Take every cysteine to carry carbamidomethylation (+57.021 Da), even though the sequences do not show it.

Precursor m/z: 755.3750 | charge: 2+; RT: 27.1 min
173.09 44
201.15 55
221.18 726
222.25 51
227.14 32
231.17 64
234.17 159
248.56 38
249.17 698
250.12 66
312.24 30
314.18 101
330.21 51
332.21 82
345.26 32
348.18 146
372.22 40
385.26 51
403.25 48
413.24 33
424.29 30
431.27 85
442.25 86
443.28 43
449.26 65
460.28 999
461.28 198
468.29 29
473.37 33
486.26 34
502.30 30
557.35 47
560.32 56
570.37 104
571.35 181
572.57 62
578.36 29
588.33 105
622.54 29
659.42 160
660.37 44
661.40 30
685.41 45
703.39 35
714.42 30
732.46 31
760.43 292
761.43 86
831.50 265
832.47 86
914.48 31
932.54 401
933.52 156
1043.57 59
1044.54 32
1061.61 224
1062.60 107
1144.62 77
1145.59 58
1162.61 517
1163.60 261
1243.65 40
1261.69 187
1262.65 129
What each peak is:
ion	m/z
y(2) +SK	234.17
y(4) +PE	460.28
y(5) +Q	588.33
y(6) +A	659.42
y(7) +T	760.43
y(8) +A	831.50
y(9) +T	932.54
y(10) +E	1061.61
y(11) +T	1162.61
y(12) +V	1261.69
b(2) +TF	249.17
b(3) +V	348.18
b(4) +T	449.26
b(5) +E	578.36
y(3)-H2O	345.26
y(4)-H2O	442.25
y(5)-H2O	570.37
y(5)-NH3	571.35
y(9)-H2O	914.48
y(10)-H2O	1043.57
y(11)-H2O	1144.62
y(12)-H2O	1243.65
b(2)-H2O	231.17
b(3)-H2O	330.21
b(4)-H2O	431.27
b(5)-H2O	560.32
b(7)-H2O	732.46
a(2)	221.18
y(4) M+1	461.28
y(6) M+1	660.37
y(7) M+1	761.43
y(8) M+1	832.47
y(9) M+1	933.52
y(10) M+1	1062.60
y(11) M+1	1163.60
y(12) M+1	1262.65
Candidates, best first:
#1 TFVTETATAQPESK (confidence 0.99)
PTMs: none
Elemental formula: C65H104N16O25
Calculated mass: 1508.7359 Da
Intensity explained: 85%
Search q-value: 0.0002
Observed mass: 1508.735 Da

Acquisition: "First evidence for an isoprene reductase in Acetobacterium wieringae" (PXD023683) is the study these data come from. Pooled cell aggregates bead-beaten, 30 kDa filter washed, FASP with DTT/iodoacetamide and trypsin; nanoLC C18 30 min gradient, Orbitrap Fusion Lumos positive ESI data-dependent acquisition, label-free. Enzyme used for proteolysis: trypsin. Instrument: Orbitrap Fusion Lumos; fragmentation: HCD. Expect fragment mass errors of up to 0.5 m/z.